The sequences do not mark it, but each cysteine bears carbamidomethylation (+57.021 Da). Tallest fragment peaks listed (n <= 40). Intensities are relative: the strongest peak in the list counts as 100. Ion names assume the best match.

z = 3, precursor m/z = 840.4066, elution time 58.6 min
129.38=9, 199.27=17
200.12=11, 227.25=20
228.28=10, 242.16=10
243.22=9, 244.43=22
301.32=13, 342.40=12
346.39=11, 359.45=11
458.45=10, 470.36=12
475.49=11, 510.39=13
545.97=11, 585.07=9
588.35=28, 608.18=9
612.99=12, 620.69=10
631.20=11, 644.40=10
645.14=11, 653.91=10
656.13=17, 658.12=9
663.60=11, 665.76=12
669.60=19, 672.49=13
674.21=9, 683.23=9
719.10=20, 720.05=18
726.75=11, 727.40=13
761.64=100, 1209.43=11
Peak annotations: y(3) = 346.39, y(4) = 475.49, b(11)++ = 672.49, b(11)-H2O++ = 663.60, b(13)-H2O++ = 727.40, y(5) or y(11)++ = 588.35
Top hit: VKDQEEELDEQAGSIQMLEQAK picked at isotope +1 (confidence 85%)
Chemical formula: C104H172N28O42S | Calculated monoisotopic mass: 2517.1905 Da | Matched intensity: 15% | From protein: Unconventional myosin-XVIIIa (Myo18a, Q9JMH9) | Organism: Mus musculus | Precursor neutral mass: 2518.198 Da (M+1 peak) | Order not fixed by the main ion series: V1-Q11, A12-L18, Q20-K22

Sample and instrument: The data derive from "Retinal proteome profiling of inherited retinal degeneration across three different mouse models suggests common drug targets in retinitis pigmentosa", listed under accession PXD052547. The specimen is from Mus musculus. Recorded for this sample: material: retina; genotype: RhoP23H/WT heterozygous; health: retinitis pigmentosa model (autosomal dominant). Digestion: trypsin. Precursors were fragmented using HCD; instrument: Orbitrap Fusion Lumos. Expect fragment mass errors of up to 0.5 m/z.